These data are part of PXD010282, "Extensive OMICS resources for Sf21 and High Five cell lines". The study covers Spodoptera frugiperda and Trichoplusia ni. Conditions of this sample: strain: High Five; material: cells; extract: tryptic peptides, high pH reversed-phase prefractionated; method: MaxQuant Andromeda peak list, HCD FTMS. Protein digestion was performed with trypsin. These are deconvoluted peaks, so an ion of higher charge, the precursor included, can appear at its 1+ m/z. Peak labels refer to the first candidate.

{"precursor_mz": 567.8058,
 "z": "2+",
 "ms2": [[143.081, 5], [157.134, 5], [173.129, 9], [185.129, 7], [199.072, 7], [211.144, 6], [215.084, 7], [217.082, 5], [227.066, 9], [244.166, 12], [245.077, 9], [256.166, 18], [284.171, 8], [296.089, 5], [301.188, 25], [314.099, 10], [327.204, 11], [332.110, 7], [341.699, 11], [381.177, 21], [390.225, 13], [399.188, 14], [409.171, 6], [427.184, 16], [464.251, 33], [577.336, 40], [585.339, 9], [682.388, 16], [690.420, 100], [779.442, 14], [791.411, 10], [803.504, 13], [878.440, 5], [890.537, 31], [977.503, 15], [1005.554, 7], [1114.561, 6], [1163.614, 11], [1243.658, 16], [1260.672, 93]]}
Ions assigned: y6 = 690.42, y5 = 577.34, y4 = 464.25, y8 = 890.54, y3 = 301.19, b4-H2O = 427.18, y7 = 803.50, y2 = 244.17, b3-H2O = 314.10, b2-H2O = 227.07, b2 = 245.08, b3 = 332.11, a2 = 217.08
Proposed peptide: EDSILLYGPK 0.99
Mods: none; Elemental formula: C52H83N11O17; Theoretical neutral mass: 1133.5968 Da; Error: +0.2 ppm; Explained intensity: 47%; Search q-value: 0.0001